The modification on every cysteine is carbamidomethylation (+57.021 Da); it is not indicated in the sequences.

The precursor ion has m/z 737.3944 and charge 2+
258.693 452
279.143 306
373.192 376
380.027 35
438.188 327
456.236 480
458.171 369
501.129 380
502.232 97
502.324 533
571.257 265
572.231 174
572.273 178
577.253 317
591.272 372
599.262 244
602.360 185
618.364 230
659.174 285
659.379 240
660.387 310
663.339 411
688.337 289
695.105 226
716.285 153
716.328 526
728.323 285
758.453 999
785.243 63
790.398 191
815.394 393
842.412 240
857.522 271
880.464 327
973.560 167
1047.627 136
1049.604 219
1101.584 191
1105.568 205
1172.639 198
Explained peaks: 602.360 is y6, 659.379 is y7 +G, 758.453 is y8 +V, 857.522 is y9 +V, 1101.584 is y11 +ED, 1172.639 is y12 +A, 373.192 is b4, 502.232 is b5 +E, 716.328 is b7 +DV, 815.394 is b8 +V, 688.337 is a7
Proposed sequence: MGLAEDVVGAATAIR, 99%
Modifications: none | Formula: C62H108N18O21S | Intensity explained: 32% | Bonds covered: 7 of 14 | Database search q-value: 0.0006 | From protein: Uncharacterized protein (CHLRE_02g091450v5, A0A2K3E198) | Position in protein: 346-360 | Measured neutral mass: 1472.774 Da | Order not shown by the fragments: M1-L3, A10-R15

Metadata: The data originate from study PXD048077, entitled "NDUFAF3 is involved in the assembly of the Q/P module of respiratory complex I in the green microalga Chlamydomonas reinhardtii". Source organism: Chlamydomonas reinhardtii. Conditions of this sample: material: purified mitochondria; extract: immunoprecipitation eluate. Digestion: trypsin. The data come from Q Exactive.